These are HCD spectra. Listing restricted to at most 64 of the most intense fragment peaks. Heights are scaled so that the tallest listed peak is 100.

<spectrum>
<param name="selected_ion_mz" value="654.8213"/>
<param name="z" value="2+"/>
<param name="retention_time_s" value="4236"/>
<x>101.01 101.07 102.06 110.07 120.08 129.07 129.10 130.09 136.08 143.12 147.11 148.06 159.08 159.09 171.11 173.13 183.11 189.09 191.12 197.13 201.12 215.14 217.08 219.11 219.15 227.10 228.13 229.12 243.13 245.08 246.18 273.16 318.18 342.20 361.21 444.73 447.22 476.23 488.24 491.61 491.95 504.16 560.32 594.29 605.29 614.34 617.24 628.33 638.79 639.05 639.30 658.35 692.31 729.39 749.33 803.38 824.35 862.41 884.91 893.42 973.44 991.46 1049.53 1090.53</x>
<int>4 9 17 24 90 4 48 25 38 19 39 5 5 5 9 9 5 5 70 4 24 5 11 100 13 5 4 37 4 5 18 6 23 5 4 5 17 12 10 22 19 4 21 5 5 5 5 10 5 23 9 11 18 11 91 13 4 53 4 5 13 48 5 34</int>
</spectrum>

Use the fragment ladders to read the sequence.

With m/z 654.8213 and charge 2+, the precursor has a neutral mass of 1307.628 Da.

From a start of water plus a proton (19.018), the y ions read from the C-terminal end:
y1 147.11: +128.09 = K
y2 246.18: +99.07 = V
y3 361.21: +115.03 = D
y4 476.23: +115.02 = D
y6 692.31: +216.08 = tentatively D + T, or E + S, order unknown
y7 749.33: +57.02 = G
y8 862.41: +113.08 = L/I
y9 991.46: +129.05 = E
y10 1090.53: +99.07 = V
From the final y ion to the full peptide (MH+): 218.11 = tentatively A + F, order unknown

b-ion series, N-terminus onward, starting at 1.007 (a proton):
b2 219.11: +218.10 = tentatively A + F, order unknown
b3 318.18: +99.07 = V
b4 447.22: +129.04 = E

The steps fix <gap 218.10>VELG<gap 216.08>DDVK, where a mass stands for residues that they leave open. I and L are not distinguished.

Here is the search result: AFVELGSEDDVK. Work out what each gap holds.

Gap 218.10 -> AF (218.106)
Gap 216.08 -> SE (216.075)
Total: 1307.625 Da calculated, 1307.628 Da from the precursor.

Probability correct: 99%
Identified fragments: 102.06 is imm E, 120.08 is imm F, 129.10 is y1-18, 130.09 is y1-17, 143.12 is internal LG-28, 147.11 is y1, 171.11 is internal LG, 189.09 is internal SE-28, 191.12 is a2, 201.12 is internal VE-28, 215.14 is internal EL-28, 217.08 is internal SE, 219.11 is b2, 229.12 is internal VE, 243.13 is internal EL, 245.08 is internal ED, 246.18 is y2, 318.18 is b3, 342.20 is internal VEL, 361.21 is y3, 447.22 is b4, 476.23 is y4, 692.31 is y6, 749.33 is y7, 862.41 is y8, 973.44 is y9-18, 991.46 is y9, 1090.53 is y10